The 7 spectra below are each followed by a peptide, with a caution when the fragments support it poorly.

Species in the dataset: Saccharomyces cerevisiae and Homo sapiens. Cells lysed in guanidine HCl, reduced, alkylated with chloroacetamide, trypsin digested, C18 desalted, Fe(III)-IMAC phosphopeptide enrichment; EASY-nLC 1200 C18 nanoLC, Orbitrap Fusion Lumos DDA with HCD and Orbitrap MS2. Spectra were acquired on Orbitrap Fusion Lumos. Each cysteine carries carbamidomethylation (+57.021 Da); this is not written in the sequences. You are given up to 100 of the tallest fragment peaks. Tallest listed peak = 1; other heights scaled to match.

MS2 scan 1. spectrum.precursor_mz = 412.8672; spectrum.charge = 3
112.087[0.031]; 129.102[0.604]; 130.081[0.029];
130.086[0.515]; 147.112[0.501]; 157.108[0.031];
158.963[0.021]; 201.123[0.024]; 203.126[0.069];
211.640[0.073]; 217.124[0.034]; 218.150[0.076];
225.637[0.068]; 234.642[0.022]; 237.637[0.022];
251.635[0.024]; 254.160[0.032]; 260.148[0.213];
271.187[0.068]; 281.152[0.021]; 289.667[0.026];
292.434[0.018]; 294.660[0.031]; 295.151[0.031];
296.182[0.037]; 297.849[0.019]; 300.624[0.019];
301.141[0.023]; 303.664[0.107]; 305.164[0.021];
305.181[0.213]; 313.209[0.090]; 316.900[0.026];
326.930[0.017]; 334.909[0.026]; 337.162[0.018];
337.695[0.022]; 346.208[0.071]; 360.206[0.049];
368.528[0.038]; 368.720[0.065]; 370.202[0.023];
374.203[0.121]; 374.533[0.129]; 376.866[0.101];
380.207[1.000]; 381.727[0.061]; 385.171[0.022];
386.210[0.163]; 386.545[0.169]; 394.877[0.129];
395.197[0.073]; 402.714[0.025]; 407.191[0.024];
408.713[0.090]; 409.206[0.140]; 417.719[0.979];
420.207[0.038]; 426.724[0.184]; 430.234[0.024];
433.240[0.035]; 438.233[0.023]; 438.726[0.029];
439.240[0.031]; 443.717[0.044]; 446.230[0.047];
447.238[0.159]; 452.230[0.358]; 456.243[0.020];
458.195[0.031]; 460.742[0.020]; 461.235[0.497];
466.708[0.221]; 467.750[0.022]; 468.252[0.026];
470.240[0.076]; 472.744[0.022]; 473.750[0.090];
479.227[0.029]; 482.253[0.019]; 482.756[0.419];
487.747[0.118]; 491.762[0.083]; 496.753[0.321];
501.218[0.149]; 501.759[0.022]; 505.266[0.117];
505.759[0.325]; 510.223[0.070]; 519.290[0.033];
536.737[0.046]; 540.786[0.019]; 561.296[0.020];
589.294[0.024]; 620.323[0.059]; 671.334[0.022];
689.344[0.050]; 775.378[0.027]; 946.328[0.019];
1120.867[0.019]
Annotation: y1+ (147.11) | y2+ (218.15) | y3+ (305.18) | y4+ (420.21) | y6+ (620.32) | b2+ (313.21) | b2++ (157.11) | b3++ (225.64) | b7++ (466.71) | b8++ (510.22) | y1-H2O+ (129.10) | y1-NH3+ (130.09) | y2-NH3+ (201.12) | y7-H3PO4+ (689.34) | b2-NH3+ (296.18) | b3-NH3+ (433.24) | b3-NH3++ (217.12) | b4-H3PO4+ (519.29) | b4-H3PO4++ (260.15) | b4-NH3++ (300.62) | b5-H3PO4++ (303.66) | b6-H3PO4++ (360.21) | b7-H3PO4++ (417.72) | b7-NH3++ (458.20) | b8-H3PO4++ (461.24) | b8-H2O++ (501.22) | b9-H3PO4++ (496.75) | b9-H2O++ (536.74) | parent-H3PO4+++ (380.21) | parent-NH3+++ (407.19) | R-NH3 immonium (112.09)
Ranking:
1. RRHS(+79.97)SLDSAK | very strong, 98%

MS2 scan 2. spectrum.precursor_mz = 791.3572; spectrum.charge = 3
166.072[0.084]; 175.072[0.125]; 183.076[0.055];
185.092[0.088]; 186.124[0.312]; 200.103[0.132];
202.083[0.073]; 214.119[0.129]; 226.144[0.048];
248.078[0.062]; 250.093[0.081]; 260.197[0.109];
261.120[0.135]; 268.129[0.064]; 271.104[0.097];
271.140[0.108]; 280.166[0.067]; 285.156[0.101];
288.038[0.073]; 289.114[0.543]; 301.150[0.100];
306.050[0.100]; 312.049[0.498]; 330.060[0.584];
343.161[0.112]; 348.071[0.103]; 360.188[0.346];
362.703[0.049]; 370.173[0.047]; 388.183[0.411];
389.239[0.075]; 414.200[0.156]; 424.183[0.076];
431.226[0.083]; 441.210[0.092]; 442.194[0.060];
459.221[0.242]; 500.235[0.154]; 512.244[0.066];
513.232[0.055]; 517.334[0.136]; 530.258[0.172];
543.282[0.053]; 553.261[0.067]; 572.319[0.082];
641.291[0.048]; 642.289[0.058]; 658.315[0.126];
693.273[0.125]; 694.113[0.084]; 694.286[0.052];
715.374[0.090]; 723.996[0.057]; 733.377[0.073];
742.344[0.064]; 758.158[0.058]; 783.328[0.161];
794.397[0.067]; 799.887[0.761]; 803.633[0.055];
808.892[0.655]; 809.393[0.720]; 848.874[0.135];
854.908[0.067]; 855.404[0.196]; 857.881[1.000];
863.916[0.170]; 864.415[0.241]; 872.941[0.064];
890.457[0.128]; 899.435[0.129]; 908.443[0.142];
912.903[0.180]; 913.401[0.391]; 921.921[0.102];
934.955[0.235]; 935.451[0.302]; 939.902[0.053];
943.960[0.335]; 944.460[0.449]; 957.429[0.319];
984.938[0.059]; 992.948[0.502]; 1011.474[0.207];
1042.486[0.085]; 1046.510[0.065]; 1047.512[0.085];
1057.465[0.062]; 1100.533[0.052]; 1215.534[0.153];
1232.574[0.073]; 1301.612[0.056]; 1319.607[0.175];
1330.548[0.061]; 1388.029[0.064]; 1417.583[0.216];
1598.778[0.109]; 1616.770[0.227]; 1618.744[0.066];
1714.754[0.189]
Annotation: y2+ (260.20) | y3+ (389.24) | y4+ (517.33) | y8+ (890.46) | y9+ (1057.47) | y11+ (1215.53) | y12+ (1330.55) | y13+ (1417.58) | y16+ (1714.75) | y16++ (857.88) | y18++ (957.43) | y19++ (992.95) | b2+ (175.07) | b3+ (289.11) | b4+ (388.18) | b5+ (459.22) | b6+ (530.26) | b7+ (658.32) | y10-H3PO4+ (1046.51) | y12-H3PO4+ (1232.57) | y13-H3PO4+ (1319.61) | y16-H3PO4+ (1616.77) | y16-H3PO4++ (808.89) | y16-H2O++ (848.87) | y17-H2O++ (912.90) | y17-NH3++ (913.40) | y18-H3PO4++ (908.44) | y19-H3PO4++ (943.96) | b3-H2O+ (271.10) | b4-H2O+ (370.17) | b5-H2O+ (441.21) | b5-NH3+ (442.19) | b6-H2O+ (512.24) | b6-NH3+ (513.23) | b7-NH3+ (641.29) | a3+ (261.12) | a4+ (360.19) | a5+ (431.23) | internal PS (185.09) | internal NV-CO (186.12) | internal AQ (200.10) | internal SN (202.08) | internal NV (214.12) | internal AAQ (271.14) | internal NVA (285.16) | internal SNV (301.15) | internal PSLSD (500.24) | y16-H3PO4++ iso1 (809.39) | y19-H3PO4++ iso1 (944.46) | y10-H3PO4+ iso1 (1047.51)
Ranking:
1. SSNVAAQPSLSDASS(+79.97)GSNDKELK | strong, 85%
2. SSNVAAQPSLSDAS(+79.97)SGSNDKELK | very weak, 10%
The peaks do not settle the modification site.

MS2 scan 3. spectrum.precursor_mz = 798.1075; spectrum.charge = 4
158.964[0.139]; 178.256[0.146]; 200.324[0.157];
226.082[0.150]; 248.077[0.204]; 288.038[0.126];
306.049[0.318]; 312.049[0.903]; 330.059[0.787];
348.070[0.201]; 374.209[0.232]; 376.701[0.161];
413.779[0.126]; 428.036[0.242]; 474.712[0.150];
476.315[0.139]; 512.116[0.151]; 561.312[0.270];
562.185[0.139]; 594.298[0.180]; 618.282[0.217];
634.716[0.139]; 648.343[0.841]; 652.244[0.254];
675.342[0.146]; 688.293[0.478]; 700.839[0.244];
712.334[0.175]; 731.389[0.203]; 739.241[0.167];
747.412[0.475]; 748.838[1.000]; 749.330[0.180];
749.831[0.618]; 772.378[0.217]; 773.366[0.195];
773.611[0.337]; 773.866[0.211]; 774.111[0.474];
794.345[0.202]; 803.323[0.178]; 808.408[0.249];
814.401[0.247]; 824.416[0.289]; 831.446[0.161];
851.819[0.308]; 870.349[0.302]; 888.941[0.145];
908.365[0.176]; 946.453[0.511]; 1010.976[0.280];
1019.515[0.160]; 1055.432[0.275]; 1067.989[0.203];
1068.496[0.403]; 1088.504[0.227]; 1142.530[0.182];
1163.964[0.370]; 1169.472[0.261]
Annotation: no ion series assigned
Ranking: no peptide assigned

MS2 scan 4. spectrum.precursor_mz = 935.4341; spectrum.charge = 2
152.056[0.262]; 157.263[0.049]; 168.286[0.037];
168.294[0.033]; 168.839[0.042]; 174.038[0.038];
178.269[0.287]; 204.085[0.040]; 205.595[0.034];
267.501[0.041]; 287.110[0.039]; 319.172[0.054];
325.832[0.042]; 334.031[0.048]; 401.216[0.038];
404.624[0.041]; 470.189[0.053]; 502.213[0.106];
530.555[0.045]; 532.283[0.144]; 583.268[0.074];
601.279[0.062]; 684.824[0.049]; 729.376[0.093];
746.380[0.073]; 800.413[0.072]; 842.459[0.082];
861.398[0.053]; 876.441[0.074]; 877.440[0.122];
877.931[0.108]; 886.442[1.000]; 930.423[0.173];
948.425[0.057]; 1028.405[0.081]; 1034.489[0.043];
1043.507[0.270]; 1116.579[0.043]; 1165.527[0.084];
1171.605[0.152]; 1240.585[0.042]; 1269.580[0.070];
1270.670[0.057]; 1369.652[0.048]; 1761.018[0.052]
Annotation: no ion series assigned
Ranking: no peptide assigned

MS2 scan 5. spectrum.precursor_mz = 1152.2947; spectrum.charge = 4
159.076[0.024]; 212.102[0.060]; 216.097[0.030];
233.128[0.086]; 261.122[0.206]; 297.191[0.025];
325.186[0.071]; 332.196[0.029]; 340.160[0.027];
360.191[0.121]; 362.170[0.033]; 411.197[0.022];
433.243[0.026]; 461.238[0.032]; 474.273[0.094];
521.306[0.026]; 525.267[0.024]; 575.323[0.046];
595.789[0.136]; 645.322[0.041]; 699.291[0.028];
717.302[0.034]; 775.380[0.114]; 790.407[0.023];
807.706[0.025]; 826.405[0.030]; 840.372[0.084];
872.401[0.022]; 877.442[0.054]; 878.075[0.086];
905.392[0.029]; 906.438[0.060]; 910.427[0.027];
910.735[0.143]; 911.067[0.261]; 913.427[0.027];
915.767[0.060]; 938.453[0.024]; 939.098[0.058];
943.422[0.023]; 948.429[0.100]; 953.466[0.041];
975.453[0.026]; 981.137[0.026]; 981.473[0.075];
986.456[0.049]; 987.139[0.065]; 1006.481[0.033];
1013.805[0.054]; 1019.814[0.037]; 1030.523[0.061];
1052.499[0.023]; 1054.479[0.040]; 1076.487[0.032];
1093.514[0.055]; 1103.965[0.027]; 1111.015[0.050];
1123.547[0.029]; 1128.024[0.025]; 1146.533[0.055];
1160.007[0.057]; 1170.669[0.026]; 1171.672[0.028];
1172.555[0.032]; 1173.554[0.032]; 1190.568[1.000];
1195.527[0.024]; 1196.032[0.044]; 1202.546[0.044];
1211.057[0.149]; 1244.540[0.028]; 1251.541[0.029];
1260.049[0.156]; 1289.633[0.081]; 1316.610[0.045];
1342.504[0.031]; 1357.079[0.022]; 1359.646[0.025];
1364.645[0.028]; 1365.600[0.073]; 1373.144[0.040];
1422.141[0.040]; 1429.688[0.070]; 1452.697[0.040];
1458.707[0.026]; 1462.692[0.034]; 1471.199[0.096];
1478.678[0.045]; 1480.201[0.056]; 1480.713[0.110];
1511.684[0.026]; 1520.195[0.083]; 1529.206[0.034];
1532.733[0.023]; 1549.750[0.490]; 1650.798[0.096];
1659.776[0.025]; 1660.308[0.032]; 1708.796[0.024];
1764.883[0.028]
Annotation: no ion series assigned
Ranking: no reliable match

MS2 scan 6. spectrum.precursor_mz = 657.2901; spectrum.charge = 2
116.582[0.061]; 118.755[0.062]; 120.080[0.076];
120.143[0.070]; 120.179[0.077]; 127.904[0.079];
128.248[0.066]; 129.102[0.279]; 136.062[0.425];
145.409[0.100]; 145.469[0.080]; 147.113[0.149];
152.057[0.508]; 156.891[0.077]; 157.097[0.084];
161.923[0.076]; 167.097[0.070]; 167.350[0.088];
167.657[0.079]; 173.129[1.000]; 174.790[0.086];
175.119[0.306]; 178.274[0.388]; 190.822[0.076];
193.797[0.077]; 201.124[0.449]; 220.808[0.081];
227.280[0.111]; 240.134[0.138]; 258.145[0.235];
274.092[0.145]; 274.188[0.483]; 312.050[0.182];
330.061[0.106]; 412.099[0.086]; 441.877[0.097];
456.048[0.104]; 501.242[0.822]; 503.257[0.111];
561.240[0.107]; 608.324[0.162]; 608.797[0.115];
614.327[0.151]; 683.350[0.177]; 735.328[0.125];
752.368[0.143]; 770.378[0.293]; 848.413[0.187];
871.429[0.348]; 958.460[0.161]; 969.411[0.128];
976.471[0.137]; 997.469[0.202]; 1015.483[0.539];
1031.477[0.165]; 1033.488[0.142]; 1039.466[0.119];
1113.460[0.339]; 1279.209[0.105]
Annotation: y1+ (175.12) | y4+ (501.24) | y5+ (614.33) | y8+ (969.41) | y10+ (1113.46) | b2+ (201.12) | b3+ (258.15) | y6-H3PO4+ (683.35) | y7-H3PO4+ (770.38) | y8-H3PO4+ (871.43) | y9-H3PO4+ (958.46) | y10-H3PO4+ (1015.48) | b3-H2O+ (240.13) | a2+ (173.13)
Ranking:
1. SLGSTSS(+79.97)LPNDR | strong, 90%
2. SLGSTS(+79.97)SLPNDR | very weak, 10%
The peaks do not settle the modification site.

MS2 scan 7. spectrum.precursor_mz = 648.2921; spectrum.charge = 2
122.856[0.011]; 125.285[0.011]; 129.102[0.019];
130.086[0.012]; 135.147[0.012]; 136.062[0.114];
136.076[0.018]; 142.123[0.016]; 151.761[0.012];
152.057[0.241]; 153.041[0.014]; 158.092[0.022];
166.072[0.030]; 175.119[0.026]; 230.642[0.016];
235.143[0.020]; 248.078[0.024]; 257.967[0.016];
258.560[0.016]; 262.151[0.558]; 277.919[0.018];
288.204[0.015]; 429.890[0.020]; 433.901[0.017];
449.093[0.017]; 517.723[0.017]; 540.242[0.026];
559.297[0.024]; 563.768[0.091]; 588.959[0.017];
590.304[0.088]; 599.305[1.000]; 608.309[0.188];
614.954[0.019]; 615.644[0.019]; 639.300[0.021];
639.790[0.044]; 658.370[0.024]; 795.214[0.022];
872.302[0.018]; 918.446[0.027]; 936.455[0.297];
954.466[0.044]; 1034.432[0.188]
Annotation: no ion series assigned
Ranking: none found